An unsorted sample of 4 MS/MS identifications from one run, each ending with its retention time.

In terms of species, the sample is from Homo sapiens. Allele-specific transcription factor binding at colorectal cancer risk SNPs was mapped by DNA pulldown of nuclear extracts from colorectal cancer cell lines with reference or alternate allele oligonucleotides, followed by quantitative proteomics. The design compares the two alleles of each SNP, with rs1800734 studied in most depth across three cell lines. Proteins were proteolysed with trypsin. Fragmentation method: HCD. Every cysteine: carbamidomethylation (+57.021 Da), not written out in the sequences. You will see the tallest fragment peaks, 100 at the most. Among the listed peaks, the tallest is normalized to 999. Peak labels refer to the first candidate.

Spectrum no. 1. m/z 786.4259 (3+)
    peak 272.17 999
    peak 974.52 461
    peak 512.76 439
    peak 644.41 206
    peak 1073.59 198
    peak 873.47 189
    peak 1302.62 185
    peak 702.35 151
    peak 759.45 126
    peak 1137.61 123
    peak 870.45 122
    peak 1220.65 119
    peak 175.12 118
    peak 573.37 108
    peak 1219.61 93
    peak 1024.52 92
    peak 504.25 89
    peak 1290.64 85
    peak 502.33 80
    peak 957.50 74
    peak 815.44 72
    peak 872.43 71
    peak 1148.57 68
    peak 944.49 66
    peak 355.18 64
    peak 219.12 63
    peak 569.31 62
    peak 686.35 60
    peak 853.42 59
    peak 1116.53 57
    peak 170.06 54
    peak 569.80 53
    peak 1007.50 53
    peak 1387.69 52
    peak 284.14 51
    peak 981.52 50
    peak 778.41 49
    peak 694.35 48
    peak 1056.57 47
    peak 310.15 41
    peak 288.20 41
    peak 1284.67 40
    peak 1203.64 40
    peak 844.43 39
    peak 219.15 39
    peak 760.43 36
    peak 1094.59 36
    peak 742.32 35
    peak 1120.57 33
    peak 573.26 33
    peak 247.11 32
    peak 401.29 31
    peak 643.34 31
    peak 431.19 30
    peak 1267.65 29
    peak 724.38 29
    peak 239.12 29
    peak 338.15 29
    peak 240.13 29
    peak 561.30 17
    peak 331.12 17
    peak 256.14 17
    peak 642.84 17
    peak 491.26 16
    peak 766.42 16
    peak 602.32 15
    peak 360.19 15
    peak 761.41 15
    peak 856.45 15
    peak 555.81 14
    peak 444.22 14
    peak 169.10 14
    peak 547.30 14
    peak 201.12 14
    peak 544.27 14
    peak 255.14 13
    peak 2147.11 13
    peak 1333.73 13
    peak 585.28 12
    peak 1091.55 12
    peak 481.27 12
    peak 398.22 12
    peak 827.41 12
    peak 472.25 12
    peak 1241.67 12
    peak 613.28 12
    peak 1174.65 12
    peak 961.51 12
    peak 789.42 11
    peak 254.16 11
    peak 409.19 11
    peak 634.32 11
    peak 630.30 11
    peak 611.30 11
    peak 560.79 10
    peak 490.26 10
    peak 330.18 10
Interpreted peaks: 175.12 y1 | 201.12 internal-VT | 219.12 a2 | 247.11 b2 | 288.20 y2 | 331.12 internal-TND | 360.19 b3 | 401.29 y3 | 502.33 y4 | 504.25 b8-NH3²⁺ | 512.76 b8²⁺ | 560.79 b9-NH3²⁺ | 569.31 b9²⁺ | 573.37 y5 | 602.32 y11-NH3²⁺ | 611.30 b5 | 642.84 b10²⁺ | 644.41 y6 | 724.38 b6 | 789.42 b7-CH4SO | 853.42 b7 | 856.45 y8-NH3 | 873.47 y8 | 957.50 y9-NH3 | 974.52 y9 | 1007.50 b8-NH3 | 1024.52 b8 | 1056.57 y10-NH3 | 1073.59 y10 | 1120.57 b9-NH3 | 1137.61 b9 | 1203.64 y11-NH3 | 1220.65 y11 | 1267.65 b10-NH3 | 1284.67 b10
Likeliest peptide: M[+15.9949]VINHLEK[+43.0058]LFVTNDAATILR
Chance of being right: 99%
Apparently also in the isolation window: WPAAGFELPAFDPR [z=2] - 272.17 y2 | 284.14 b2 | 355.18 b3 | 702.35 y6 | 815.44 y7 | 944.49 y8 | 1091.55 y9 | 1148.57 y10 | 1219.61 y11 | 1290.64 y12 | 1302.62 b12 | 1387.69 y13
RT: 210.8 min

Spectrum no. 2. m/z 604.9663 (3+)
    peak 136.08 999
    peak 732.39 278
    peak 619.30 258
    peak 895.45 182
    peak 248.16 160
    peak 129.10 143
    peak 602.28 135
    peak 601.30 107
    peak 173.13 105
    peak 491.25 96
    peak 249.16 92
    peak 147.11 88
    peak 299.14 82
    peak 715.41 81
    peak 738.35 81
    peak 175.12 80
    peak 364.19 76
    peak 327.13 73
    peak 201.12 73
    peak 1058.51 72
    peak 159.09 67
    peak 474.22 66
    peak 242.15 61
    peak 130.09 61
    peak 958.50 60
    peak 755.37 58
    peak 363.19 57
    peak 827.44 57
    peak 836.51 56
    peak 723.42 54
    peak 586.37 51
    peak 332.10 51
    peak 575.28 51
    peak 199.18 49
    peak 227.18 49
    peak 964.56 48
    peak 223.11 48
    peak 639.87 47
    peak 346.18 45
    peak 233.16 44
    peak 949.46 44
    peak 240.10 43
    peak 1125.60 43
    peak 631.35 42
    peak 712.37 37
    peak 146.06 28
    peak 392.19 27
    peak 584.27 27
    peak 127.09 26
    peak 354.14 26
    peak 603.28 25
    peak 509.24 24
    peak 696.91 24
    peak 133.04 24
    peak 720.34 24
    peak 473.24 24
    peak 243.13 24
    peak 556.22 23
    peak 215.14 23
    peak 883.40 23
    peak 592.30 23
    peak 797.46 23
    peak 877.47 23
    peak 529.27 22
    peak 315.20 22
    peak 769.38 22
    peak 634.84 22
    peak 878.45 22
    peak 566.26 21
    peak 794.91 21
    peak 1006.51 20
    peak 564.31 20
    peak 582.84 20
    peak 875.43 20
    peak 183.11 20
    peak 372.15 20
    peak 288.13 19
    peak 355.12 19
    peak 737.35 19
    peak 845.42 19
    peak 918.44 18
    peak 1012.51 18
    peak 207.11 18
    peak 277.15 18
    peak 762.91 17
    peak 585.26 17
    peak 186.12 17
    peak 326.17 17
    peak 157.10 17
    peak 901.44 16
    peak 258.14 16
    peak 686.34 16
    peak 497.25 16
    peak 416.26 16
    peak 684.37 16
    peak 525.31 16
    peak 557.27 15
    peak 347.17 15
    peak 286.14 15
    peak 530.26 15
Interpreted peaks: 129.10 y1-H2O | 130.09 y1-NH3 | 136.08 imm(Y) | 147.11 y1 | 173.13 internal-SL-CO | 183.11 internal-SL-H2O | 186.12 internal-GK | 201.12 internal-SL | 242.15 internal-IQ | 248.16 y2 | 249.16 internal-LY-CO | 277.15 internal-LY | 299.14 internal-YY-CO | 327.13 internal-YY | 346.18 internal-SLY-H2O | 363.19 y3 | 364.19 internal-SLY | 372.15 internal-QQD | 392.19 b3 | 473.24 y4-H2O | 474.22 y4-NH3 | 491.25 y4 | 564.31 a5 | 575.28 b5-NH3 | 592.30 b5 | 601.30 y5-H2O | 602.28 y5-NH3 | 603.28 internal-LYYY | 619.30 y5 | 732.39 y6 | 737.35 b6-H2O | 738.35 b6-NH3 | 755.37 b6 | 794.91 y13-H2O²⁺ | 895.45 y7 | 918.44 b7 | 1058.51 y8
Likeliest peptide: [+43.0058]-YGKSLYYYIQQDTK
Chance of being right: 99%
RT: 144.4 min

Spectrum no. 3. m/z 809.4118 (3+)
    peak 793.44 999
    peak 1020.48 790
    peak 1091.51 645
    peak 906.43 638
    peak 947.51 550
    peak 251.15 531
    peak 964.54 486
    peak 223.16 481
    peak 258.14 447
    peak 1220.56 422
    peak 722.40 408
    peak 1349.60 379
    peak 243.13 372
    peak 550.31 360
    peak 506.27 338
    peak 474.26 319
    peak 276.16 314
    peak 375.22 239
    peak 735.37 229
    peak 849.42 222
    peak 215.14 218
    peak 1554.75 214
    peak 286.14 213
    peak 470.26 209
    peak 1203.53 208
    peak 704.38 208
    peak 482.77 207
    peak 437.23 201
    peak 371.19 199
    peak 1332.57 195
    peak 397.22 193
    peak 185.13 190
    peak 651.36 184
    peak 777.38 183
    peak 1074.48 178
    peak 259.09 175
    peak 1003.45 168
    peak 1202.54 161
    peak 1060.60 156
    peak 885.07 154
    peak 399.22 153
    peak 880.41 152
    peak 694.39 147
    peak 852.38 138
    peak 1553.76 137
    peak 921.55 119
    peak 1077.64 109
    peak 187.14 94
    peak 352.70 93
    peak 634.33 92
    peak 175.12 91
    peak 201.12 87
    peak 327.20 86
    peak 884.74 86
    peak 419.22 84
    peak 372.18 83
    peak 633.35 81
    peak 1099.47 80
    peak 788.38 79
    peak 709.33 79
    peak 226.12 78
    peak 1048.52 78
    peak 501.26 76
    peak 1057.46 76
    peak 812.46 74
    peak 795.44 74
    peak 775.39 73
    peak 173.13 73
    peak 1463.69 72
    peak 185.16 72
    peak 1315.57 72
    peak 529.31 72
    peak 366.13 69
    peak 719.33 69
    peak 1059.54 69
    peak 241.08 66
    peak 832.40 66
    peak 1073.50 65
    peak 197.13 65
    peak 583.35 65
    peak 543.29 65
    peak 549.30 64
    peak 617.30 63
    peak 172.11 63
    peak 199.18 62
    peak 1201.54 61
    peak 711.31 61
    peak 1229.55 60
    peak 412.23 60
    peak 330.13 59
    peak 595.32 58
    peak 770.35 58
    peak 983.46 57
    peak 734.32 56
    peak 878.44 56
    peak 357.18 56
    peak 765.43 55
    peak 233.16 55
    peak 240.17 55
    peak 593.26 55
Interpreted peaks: 187.14 internal-IT-CO | 197.13 internal-IT-H2O | 215.14 internal-IT | 223.16 a2 | 241.08 internal-EE-H2O | 243.13 internal-LE | 251.15 b2 | 258.14 y2-H2O | 259.09 internal-EE | 276.16 y2 | 330.13 internal-EEA | 352.70 b6-H2O²⁺ | 372.18 internal-LEE | 375.22 y3 | 397.22 b7²⁺ | 419.22 b3-H2O | 437.23 b3 | 474.26 b8-NH3²⁺ | 482.77 b8²⁺ | 506.27 y4 | 550.31 b4 | 595.32 b10-NH3²⁺ | 617.30 y5-NH3 | 633.35 b5-H2O | 651.36 b5 | 704.38 b6-H2O | 722.40 b6 | 735.37 y6 | 793.44 b7 | 849.42 y7 | 906.43 y8 | 947.51 b8-NH3 | 964.54 b8 | 1003.45 y9-NH3 | 1020.48 y9 | 1060.60 b9-NH3 | 1073.50 y10-H2O | 1074.48 y10-NH3 | 1091.51 y10 | 1202.54 y11-H2O | 1203.53 y11-NH3 | 1220.56 y11 | 1332.57 y12-NH3 | 1349.60 y12
Likeliest peptide: HIWITAAK[+43.0058]LEEANGNTQMVEK
Chance of being right: 99%
RT: 134.0 min

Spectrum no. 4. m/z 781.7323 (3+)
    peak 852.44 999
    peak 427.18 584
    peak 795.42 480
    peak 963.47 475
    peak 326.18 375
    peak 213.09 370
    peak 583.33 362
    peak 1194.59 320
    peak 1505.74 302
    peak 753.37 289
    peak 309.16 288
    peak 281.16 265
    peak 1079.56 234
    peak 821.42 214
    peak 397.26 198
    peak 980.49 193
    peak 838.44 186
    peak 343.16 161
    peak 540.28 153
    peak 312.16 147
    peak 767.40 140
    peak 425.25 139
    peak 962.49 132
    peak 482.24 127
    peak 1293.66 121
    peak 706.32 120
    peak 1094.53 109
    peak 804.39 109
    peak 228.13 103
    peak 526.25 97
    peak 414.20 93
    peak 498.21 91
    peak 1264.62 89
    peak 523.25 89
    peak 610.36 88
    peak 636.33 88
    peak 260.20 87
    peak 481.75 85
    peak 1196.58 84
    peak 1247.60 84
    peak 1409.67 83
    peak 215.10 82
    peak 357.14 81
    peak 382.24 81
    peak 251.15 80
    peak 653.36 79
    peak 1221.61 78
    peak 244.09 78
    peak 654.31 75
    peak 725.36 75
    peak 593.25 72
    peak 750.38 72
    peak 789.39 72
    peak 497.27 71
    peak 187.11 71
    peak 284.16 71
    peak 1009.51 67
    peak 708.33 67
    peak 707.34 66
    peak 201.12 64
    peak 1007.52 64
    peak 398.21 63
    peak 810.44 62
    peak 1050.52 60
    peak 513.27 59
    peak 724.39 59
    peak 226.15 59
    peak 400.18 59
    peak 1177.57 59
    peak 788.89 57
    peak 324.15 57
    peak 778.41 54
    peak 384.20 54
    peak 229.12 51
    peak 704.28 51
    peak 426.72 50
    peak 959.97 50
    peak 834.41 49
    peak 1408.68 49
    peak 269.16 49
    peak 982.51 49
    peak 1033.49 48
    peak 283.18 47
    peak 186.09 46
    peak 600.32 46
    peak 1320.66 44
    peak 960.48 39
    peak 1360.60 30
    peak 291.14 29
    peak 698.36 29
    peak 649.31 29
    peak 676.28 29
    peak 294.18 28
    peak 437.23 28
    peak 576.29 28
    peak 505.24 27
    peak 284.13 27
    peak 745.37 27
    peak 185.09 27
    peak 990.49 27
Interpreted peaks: 185.09 internal-PD-CO | 186.09 internal-NA | 187.11 internal-VD-CO | 201.12 internal-DI-CO | 213.09 internal-PD | 215.10 internal-VD | 226.15 internal-PK | 228.13 internal-IN | 229.12 internal-DI | 251.15 internal-HL | 260.20 y2 | 284.13 internal-APD | 309.16 b3-NH3 | 312.16 internal-PDV | 324.15 internal-WH | 326.18 b3 | 343.16 internal-DIN | 384.20 b7²⁺ | 397.26 y3 | 398.21 y6²⁺ | 400.18 internal-DVQG | 414.20 internal-DINA | 425.25 b4 | 426.72 y7²⁺ | 427.18 internal-PDVD | 437.23 internal-WHL | 481.75 y8-H2O²⁺ | 482.24 y8-NH3²⁺ | 523.25 b5-NH3 | 526.25 internal-PDVDV | 540.28 b5 | 583.33 y4 | 636.33 b6-NH3 | 649.31 internal-PDWHL | 653.36 b6 | 654.31 internal-PDVDVQ | 698.36 y5 | 750.38 b7-NH3 | 753.37 y13²⁺ | 767.40 b7 | 788.89 y14²⁺ | 789.39 y14²⁺ M+1 | 795.42 y6 | 810.44 a8 | 821.42 b8-NH3 | 838.44 b8 | 852.44 y7 | 959.97 y17²⁺ | 962.49 y8-H2O | 963.47 y8-NH3 | 980.49 y8 | 1009.51 y18²⁺ | 1033.49 b10-NH3 | 1050.52 b10 | 1079.56 y9 | 1177.57 y10-NH3 | 1194.59 y10 | 1247.60 b12-NH3 | 1264.62 b12 | 1293.66 y11 | 1408.68 y12 | 1505.74 y13
Likeliest peptide: [+43.0058]-GPKVDINAPDVDVQGPDWHLK
Chance of being right: 99%
RT: 150.9 min